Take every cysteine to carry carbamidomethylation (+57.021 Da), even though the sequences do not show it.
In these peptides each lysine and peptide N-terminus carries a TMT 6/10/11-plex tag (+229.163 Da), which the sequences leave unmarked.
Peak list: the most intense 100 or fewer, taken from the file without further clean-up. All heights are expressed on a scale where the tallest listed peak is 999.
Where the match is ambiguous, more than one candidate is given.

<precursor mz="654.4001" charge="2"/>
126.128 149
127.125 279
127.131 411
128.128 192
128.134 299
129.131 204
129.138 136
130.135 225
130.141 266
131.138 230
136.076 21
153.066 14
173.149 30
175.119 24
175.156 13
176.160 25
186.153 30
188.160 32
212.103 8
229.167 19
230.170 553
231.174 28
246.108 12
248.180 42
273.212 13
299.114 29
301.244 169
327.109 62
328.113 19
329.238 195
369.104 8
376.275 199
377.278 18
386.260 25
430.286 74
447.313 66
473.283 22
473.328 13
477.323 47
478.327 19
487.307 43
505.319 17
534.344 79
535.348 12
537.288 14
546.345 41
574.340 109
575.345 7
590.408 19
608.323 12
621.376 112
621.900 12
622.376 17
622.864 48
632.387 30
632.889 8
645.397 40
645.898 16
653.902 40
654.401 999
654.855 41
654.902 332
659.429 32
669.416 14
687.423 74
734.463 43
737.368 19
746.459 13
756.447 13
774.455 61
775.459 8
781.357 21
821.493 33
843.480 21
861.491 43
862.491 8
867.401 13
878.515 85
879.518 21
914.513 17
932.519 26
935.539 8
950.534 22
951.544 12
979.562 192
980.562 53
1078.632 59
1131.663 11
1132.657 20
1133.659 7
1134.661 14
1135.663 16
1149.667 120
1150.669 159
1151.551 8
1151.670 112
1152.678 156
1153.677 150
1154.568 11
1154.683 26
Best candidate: VTGSLSSAK
Confidence: 99%
Precursor error: -0.4 ppm | Explained intensity: 78% | Bond coverage: 8 of 8 | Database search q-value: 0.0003 | Protein: Flap endonuclease 1 (FEN1, P39748) | Residues: 346-354 | Taxon: Homo sapiens | Measured neutral mass: 1306.786 Da
Peak identities: reporter at 126.128 | reporter at 127.125 | reporter at 127.131 | reporter at 128.128 | reporter at 128.134 | reporter at 129.131 | reporter at 129.138 | reporter at 130.135 | reporter at 130.141 | reporter at 131.138 | tag ion at 230.170 | tag ion 13C at 231.174 | internal TGS at 246.108 | a1 at 301.244 | b1 at 329.238 | y1 at 376.275 | y1 13C at 377.278 | b2 at 430.286 | y2 at 447.313 | b3 at 487.307 | y3 at 534.344 | y3 13C at 535.348 | a4 at 546.345 | b4 at 574.340 | b4 13C at 575.345 | y4 at 621.376 | y4 13C at 622.376 | precursor-H2O 2+ at 645.397 | precursor-H2O 2+ 13C at 645.898 | precursor 2+ at 654.401 | precursor 2+ 13C at 654.902 | a5 at 659.429 | b5-H2O at 669.416 | b5 at 687.423 | y5 at 734.463 | a6 at 746.459 | b6-H2O at 756.447 | b6 at 774.455 | b6 13C at 775.459 | y6 at 821.493 | b7-H2O at 843.480 | b7 at 861.491 | b7 13C at 862.491 | y7 at 878.515 | y7 13C at 879.518 | b8-H2O at 914.513 | b8 at 932.519 | y8 at 979.562 | y8 13C at 980.562

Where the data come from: This sample is of Homo sapiens origin. Sample details: material: lung tissue; clinical group: never-smoker lung adenocarcinoma without EGFR or ALK alteration; extract: tryptic peptides, high-pH reversed-phase fraction, global proteome; fraction: 10. Digestion protease: trypsin. Instrument: Q Exactive (fragmentation by HCD).